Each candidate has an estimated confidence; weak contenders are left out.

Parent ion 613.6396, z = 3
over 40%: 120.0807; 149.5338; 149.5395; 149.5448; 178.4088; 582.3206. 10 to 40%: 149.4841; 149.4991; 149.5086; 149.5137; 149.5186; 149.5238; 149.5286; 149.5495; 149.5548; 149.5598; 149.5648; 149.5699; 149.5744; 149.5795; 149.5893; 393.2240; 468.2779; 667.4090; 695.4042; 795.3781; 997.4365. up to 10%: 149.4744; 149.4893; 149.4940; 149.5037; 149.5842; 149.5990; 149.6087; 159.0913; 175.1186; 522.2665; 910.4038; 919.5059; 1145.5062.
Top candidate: [TMTpro]-YNIFSDSWEAFR
Probability correct: 0.99
Elemental formula: C80[13C]7H120N18[15N]2O24 | Calculated monoisotopic mass: 1837.8960 Da | Error: +0.5 ppm | Backbone bonds with an ion: 9 of 11 | Protein match: Kelch-like protein 42 (KLHL42, Q9P2K6) | Position in protein: 472-483 | Observed mass: 1837.897 Da
Marked peaks: 175.1186 -> y1, 393.2240 -> y3, 522.2665 -> y4, 795.3781 -> y6, 910.4038 -> y7, 997.4365 -> y8, 468.2779 -> b1, 582.3206 -> b2, 695.4042 -> b3, 667.4090 -> a3, 120.0807 -> immonium F, 159.0913 -> immonium W

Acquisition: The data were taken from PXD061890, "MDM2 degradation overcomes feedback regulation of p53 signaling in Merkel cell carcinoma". Organism: Homo sapiens. The proteins were cleaved with trypsin. Measured on Orbitrap Fusion Lumos (HCD).